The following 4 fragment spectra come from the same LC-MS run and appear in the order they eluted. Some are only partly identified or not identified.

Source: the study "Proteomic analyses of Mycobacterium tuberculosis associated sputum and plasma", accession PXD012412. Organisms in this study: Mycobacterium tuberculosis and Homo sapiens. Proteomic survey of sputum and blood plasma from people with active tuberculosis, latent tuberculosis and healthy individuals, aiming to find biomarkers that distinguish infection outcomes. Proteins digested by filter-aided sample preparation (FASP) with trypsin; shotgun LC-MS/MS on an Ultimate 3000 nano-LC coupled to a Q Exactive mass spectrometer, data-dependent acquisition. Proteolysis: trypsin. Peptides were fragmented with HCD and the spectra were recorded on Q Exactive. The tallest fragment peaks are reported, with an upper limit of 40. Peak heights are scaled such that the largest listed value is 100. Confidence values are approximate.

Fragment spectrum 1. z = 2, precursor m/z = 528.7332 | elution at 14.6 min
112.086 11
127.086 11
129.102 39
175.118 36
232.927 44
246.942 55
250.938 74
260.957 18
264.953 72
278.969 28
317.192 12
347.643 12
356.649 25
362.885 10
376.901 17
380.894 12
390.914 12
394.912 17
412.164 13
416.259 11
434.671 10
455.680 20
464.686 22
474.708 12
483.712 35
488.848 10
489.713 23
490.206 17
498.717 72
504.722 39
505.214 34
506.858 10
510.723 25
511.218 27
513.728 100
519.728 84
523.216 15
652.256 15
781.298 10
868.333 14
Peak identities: 175.118 -> y1; 317.192 -> y3; 416.259 -> y4; 356.649 -> y6++; 464.686 -> y8++; 347.643 -> y6-H2O++; 412.164 -> y7-H2O++; 455.680 -> y8-H2O++; 519.728 -> precursor-H2O++; 112.086 -> imm(R-NH3)
Best match: KSEEEVAAR and a calcium ion in place of two protons (+37.947 Da), position not fixed by the fragments 90%

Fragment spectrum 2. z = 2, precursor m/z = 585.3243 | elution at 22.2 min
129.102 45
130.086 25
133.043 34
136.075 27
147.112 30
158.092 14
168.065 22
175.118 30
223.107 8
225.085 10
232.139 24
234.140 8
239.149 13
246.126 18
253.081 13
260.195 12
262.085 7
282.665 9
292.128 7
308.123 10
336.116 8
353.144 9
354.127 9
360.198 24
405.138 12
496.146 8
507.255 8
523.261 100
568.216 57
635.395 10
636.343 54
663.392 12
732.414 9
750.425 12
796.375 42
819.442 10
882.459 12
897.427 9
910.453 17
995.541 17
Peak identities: 147.112 -> y1; 260.195 -> y2; 507.255 -> y4; 282.665 -> b5++; 663.392 -> b6; 750.425 -> b7; 910.453 -> b8; 130.086 -> y1-NH3; 995.541 -> y9-H2O; 732.414 -> b7-H2O; 129.102 -> a1; 635.395 -> a6; 882.459 -> a8; 133.043 -> imm(C(cam))
Best match: (+57.02)-VRGPPVSC(+57.02)IK 45%

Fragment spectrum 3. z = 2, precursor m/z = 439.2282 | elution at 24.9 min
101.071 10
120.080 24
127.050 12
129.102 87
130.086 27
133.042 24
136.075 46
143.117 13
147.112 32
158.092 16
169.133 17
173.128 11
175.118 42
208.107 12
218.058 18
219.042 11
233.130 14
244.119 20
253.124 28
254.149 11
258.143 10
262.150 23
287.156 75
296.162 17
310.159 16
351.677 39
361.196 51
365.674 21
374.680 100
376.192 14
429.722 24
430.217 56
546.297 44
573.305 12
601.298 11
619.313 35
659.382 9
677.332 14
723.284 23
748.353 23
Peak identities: 147.112 -> y1; 748.353 -> y6; 374.680 -> y6++; 601.298 -> b5; 365.674 -> b6++; 129.102 -> y1-H2O; 130.086 -> y1-NH3; 258.143 -> y2-H2O; 573.305 -> a5; 429.722 -> precursor-H2O++; 430.217 -> precursor-NH3++
Best match: KPIDM(+15.99)EK as its M+1 isotope 85%
PTMs: oxidation on M5; Explained intensity: 37%

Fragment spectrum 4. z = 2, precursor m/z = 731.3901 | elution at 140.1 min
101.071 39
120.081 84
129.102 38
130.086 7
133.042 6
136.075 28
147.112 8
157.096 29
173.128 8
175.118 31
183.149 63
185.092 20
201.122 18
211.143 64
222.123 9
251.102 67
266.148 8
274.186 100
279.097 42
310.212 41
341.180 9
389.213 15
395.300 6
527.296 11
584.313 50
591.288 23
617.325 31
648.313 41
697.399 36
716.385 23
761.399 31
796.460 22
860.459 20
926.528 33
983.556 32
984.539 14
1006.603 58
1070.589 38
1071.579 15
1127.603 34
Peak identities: 175.118 -> y1; 591.288 -> y5; 648.313 -> y6; 761.399 -> y7; 860.459 -> y8; 1070.589 -> y10; 279.097 -> b2; 697.399 -> y7-CH4SO; 1006.603 -> y10-CH4SO; 527.296 -> y10-NH3++; 584.313 -> b5-H2O; 796.460 -> b7-H2O; 251.102 -> a2; 310.212 -> internal PLV; 136.075 -> imm(Y)
Best match: DYLPLVLGPTAM(+15.99)R 85% / DYLPLVLGP(+15.99)TAMR 5%
PTMs: oxidation on M12; Explained intensity: 43%